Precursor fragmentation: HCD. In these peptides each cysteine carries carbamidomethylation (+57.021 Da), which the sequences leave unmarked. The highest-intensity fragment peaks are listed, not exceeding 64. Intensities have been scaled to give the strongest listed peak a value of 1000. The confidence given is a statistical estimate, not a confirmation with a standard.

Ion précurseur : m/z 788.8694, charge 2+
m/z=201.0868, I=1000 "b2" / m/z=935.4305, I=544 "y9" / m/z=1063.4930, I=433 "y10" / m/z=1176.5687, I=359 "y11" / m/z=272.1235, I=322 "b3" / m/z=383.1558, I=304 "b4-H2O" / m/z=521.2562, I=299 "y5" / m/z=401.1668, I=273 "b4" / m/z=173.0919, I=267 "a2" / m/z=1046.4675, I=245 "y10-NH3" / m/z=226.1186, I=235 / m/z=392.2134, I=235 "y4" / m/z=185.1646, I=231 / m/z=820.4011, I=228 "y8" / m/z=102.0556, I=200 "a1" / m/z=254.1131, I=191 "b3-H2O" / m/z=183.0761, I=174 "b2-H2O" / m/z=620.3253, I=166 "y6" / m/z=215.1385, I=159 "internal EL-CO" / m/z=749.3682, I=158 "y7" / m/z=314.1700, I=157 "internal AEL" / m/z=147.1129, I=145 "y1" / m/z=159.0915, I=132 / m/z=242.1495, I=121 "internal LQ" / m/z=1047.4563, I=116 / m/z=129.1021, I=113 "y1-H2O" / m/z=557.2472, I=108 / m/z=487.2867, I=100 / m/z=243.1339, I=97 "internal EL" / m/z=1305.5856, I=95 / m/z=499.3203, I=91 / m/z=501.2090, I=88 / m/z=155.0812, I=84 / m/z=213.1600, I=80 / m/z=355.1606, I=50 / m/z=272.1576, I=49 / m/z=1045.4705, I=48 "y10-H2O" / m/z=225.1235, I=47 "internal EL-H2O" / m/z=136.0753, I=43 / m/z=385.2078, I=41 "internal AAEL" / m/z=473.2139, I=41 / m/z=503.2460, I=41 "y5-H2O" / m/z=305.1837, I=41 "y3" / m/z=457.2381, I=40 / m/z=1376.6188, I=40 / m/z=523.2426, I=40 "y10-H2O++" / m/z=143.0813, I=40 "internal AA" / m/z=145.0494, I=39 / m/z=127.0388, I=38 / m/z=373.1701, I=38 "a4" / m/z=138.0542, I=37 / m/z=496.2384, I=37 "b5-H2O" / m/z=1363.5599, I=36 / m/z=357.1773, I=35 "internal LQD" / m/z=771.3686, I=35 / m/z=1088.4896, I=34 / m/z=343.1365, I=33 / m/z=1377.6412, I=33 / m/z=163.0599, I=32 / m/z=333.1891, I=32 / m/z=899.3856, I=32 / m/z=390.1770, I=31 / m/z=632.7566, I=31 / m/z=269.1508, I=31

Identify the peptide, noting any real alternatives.
EAAELQDAEVESSAK [confident]

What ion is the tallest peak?
You are looking at b2 at m/z 201.0868, which corresponds to the first 2 residues (EA), charge 1+.

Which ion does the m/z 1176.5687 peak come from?
m/z 1176.5687 represents y11, namely the last 11 residues (LQDAEVESSAK), charge 1+.

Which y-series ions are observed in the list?
y1, y3, y4, y5, y6, y7, y8, y9, y10 and y11.